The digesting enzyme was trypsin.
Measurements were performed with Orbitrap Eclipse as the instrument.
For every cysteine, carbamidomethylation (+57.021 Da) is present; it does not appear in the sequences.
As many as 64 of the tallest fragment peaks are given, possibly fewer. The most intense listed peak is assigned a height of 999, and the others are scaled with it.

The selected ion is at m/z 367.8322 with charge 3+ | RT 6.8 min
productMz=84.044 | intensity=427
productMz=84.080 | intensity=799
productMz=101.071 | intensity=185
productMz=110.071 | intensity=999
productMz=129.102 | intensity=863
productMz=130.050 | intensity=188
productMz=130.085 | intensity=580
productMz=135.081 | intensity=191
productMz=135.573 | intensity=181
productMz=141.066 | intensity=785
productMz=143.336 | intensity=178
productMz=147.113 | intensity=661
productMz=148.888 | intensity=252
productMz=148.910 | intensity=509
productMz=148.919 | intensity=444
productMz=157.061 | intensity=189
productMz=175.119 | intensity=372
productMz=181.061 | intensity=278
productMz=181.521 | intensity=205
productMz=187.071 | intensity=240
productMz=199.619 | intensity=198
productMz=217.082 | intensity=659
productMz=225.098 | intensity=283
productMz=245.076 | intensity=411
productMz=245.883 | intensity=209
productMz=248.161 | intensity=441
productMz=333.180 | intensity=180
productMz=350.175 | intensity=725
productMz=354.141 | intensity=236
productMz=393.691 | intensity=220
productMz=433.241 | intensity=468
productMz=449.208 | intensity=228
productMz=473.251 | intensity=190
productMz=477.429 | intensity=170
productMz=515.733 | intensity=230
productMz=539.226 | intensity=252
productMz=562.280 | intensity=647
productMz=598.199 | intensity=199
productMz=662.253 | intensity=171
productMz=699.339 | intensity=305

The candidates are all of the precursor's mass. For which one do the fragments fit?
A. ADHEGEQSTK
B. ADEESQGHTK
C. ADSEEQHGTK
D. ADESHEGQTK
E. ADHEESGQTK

Candidate D: ADESHEGQTK. b and y ions matched: 4 for A, 5 for B, 6 for C, 9 for D and 5 for E.

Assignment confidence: secure, 99%
Labelled peaks: immonium H (110.071), y1-H2O+ (129.102), immonium K-NH3 (84.080), y6++ (350.175), y1+ (147.113), y5+ (562.280), y1-NH3+ (130.085), y4+ (433.241), y2+ (248.161), immonium E-H2O (84.044), y6+ (699.339), b2+ (187.071), ESH internal (354.141), y9++ (515.733), y8-H2O++ (449.208), y7++ (393.691), immonium Q (101.071)